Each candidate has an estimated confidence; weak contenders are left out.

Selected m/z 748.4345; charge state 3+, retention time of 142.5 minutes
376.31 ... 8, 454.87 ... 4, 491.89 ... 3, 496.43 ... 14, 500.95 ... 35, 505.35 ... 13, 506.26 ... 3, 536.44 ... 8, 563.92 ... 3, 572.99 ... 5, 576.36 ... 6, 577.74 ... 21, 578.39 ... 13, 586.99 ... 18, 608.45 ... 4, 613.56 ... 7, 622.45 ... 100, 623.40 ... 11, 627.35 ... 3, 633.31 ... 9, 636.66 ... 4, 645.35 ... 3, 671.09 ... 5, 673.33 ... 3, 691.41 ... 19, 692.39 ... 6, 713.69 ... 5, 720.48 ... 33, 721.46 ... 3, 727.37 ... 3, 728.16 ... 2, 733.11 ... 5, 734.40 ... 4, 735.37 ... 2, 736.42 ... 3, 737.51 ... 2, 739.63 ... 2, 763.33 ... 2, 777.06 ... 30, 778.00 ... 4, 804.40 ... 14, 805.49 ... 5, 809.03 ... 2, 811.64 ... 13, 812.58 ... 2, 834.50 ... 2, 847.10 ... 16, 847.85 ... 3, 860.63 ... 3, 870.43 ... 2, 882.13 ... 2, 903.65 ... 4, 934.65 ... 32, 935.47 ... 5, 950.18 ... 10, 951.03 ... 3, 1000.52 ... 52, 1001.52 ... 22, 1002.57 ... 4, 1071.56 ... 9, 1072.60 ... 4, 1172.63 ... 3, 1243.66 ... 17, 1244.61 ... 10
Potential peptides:
  [+229.1629]-IHFPLATYAPVIS[+27.9949]AEK[+229.1629]: fairly high, 90%
Mods: a TMT 6/10/11-plex tag on the N-terminus, formylation on S13 and a TMT 6/10/11-plex tag on K16
Calculated mass: 2242.2767 Da
Mass error: +2.2 ppm
Explained intensity: 75%
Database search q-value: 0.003
Stretches of unproven order: I1-F3, P4-A6, T7-Y8, A14-E15
Peak annotations: 376.31 (y1); 576.36 (y3); 691.41 (y4); 804.40 (y5); 1000.52 (y7); 500.95 (y7^2); 1071.56 (y8); 536.44 (y8^2); 809.03 (y13^2); 627.35 (b3); 454.87 (b6^2); 1172.63 (b8); 586.99 (b8^2); 1243.66 (b9); 622.45 (b9^2); 671.09 (b10^2); 720.48 (b11^2); 777.06 (b12^2); 834.50 (b13^2); 934.65 (b15^2); 673.33 (y4-H2O); 496.43 (b7-H2O^2); 577.74 (b8-H2O^2); 505.35 (y2 or b7^2); 692.39 (y4 isotope); 805.49 (y5 isotope); 1001.52 (y7 isotope); 1072.60 (y8 isotope); 1244.61 (b9 isotope)

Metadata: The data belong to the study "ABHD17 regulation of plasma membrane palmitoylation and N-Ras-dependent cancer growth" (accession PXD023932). Material from Homo sapiens was analysed. The digest was prepared with trypsin. Acquired with CID fragmentation. Fragments were measured at unit resolution, so match them within 0.5 m/z.